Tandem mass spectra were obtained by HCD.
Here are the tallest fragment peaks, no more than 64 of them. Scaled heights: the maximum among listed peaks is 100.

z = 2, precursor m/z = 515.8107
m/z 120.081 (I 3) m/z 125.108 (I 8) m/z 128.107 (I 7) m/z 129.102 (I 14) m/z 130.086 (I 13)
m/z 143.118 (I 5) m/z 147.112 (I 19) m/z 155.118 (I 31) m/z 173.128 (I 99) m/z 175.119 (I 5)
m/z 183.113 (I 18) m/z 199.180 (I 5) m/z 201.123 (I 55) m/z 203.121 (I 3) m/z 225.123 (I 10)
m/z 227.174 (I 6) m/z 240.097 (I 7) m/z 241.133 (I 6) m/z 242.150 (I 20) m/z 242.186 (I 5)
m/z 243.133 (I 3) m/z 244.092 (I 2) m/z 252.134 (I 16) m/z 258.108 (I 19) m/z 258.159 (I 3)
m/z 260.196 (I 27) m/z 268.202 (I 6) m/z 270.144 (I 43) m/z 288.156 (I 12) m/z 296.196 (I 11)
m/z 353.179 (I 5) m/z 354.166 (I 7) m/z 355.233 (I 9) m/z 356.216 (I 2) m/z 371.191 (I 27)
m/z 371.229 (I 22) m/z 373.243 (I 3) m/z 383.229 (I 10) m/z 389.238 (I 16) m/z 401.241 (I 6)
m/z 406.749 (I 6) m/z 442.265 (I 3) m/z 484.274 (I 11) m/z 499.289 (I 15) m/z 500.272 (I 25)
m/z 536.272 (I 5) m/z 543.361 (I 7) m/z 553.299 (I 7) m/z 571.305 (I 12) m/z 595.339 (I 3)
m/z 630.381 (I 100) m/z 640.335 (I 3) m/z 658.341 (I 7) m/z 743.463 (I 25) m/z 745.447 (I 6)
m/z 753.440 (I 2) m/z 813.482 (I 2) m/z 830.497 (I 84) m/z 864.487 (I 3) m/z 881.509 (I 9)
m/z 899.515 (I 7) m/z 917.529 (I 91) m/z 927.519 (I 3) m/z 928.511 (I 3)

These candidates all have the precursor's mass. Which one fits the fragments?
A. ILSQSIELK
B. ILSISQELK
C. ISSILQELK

It is C, ISSILQELK. b and y ions that find a matching peak: 6 for A, 5 for B and 10 for C.

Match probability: 0.99
Fragment matches: [(630.381, "y5"), (173.128, "a2"), (917.529, "y8"), (830.497, "y7"), (201.123, "b2"), (270.144, "b3-18"), (260.196, "y2"), (371.191, "LQE internal"), (743.463, "y6"), (500.272, "y4-17"), (371.229, "y3-18"), (242.150, "LQ internal"), (147.112, "y1"), (258.108, "QE internal"), (183.113, "b2-18"), (389.238, "y3"), (499.289, "y4-18"), (129.102, "y1-18"), (130.086, "y1-17"), (288.156, "b3"), (484.274, "ILQE internal"), (225.123, "EL-18 internal"), (383.229, "b4-18"), (355.233, "ILQ internal"), (240.097, "QE-18 internal"), (899.515, "y8-18"), (227.174, "IL internal"), (401.241, "b4"), (406.749, "y7-18^2+"), (353.179, "LQE-18 internal"), (199.180, "IL-28 internal"), (242.186, "y2-18"), (442.265, "SILQ internal"), (243.133, "EL internal"), (373.243, "a4")]